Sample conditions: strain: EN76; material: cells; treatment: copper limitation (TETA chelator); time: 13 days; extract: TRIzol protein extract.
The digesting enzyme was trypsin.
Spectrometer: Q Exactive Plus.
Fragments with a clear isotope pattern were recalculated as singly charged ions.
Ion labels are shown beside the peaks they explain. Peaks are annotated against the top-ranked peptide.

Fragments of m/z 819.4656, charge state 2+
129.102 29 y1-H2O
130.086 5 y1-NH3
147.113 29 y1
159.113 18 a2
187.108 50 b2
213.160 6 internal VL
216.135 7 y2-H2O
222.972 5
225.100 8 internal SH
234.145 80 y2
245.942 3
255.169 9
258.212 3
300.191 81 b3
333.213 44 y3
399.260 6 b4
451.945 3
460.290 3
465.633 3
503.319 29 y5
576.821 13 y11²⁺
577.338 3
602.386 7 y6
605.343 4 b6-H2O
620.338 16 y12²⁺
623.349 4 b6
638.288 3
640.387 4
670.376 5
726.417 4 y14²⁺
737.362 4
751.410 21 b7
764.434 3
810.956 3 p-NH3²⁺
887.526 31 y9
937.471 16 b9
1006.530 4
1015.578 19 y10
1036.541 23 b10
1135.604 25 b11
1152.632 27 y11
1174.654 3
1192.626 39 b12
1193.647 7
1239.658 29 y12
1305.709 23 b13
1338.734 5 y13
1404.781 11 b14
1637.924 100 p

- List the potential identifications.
  SVLVSHQGEVVGIVSK (prob. 0.99)

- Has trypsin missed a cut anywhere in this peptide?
  None were missed.

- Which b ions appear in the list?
  b2, b3, b4, b6, b7, b9, b10, b11, b12, b13 and b14.

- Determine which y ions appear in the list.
  y1, y2, y3, y5, y6, y9, y10, y11, y12, y13 and y14.

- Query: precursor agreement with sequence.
  Theoretical m/z = 819.4647, thus error = +1.1 ppm.